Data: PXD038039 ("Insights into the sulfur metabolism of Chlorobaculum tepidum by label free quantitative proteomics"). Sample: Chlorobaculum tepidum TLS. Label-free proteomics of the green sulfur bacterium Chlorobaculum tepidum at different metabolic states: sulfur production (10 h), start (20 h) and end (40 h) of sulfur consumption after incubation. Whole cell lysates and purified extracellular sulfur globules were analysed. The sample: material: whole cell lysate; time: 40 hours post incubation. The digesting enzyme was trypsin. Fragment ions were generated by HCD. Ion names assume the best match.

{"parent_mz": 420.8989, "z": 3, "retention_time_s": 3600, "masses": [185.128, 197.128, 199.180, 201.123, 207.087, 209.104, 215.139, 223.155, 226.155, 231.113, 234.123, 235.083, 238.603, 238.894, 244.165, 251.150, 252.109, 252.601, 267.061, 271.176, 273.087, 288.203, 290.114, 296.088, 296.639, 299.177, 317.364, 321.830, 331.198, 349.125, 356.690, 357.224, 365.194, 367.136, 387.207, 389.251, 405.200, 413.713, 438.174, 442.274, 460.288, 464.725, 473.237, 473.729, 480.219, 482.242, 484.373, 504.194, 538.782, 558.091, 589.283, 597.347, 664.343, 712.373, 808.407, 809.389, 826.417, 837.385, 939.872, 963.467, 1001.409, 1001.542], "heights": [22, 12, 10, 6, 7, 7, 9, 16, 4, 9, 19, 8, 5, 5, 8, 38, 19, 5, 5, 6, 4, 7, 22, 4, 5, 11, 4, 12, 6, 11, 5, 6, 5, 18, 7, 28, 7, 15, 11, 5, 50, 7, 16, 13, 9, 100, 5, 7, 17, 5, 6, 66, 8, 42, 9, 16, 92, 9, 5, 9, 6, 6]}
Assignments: 185.128 b2+, 197.128 internal TL-H2O, 209.104 internal HA, 215.139 internal TL, 223.155 internal IH-CO, 251.150 internal IH, 252.109 internal HN, 271.176 y2-NH3+, 288.203 y2+, 299.177 y5++, 321.830 y8+++, 356.690 y6++, 365.194 internal IHN, 367.136 internal HND, 389.251 y3+, 405.200 y7-NH3++, 413.713 y7++, 438.174 internal NDHA, 442.274 y4-H2O+, 460.288 y4+, 473.237 y8-H2O++, 473.729 y8-NH3++, 480.219 internal IHND, 482.242 y8++, 504.194 internal HNDH, 538.782 y9++, 597.347 y5+, 664.343 b6+, 712.373 y6+, 808.407 y7-H2O+, 809.389 y7-NH3+, 826.417 y7+, 963.467 y8+
Top hit: AIIHNDHATLR - very strong
Bond coverage: 8 of 10
Neutral mass: 1259.675 Da